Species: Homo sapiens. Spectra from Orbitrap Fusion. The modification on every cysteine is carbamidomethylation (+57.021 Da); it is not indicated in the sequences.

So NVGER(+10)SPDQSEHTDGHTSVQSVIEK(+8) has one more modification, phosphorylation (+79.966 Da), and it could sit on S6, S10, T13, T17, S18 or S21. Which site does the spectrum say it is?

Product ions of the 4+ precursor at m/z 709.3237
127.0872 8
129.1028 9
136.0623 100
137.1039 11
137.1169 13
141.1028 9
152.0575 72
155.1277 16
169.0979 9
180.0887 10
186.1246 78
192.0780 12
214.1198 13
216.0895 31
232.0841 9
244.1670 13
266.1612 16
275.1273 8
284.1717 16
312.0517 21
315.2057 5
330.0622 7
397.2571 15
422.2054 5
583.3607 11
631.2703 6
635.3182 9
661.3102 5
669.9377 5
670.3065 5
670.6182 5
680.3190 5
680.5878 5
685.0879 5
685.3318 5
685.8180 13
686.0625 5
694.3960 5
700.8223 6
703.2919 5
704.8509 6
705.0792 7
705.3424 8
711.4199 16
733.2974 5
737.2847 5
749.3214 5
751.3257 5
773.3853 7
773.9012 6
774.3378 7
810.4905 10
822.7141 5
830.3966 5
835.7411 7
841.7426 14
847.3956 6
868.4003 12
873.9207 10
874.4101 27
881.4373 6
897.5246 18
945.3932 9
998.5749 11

The residue carrying it is S6: NVGER(+10)S(ph)PDQSEHTDGHTSVQSVIEK(+8). It is S6, and not S10, that fits b(6) at 733.2974, y(16)^2 at 881.4373 and b(8) at 945.3932. Checked against y(14)^2 at 773.3853, y(16)^2 at 881.4373 and b(8) at 945.3932: S6 fits, no fit for T13. The ion evidence from y(14)^2 at 773.3853, b(8) at 945.3932 and y(9) at 998.5749 matches a modified S6 and not a modification on T17.

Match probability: 0.99
Fragment assignments: 137.12: y(1)-H2O, 155.13: y(1), 186.12: a(2), 214.12: b(2), 266.16: y(2)-H2O, 284.17: y(2), 397.26: y(3), 583.36: y(5), 635.32: b(6)-H3PO4, 694.40: y(6)-NH3, 705.08: parent-NH3^4, 711.42: y(6), 733.30: b(6), 751.33: b(20)^3, 773.39: y(14)^2, 810.49: y(7), 847.40: b(8)-H3PO4, 874.41: y(23)^3, 881.44: y(16)^2, 897.52: y(8), 945.39: b(8), 998.57: y(9)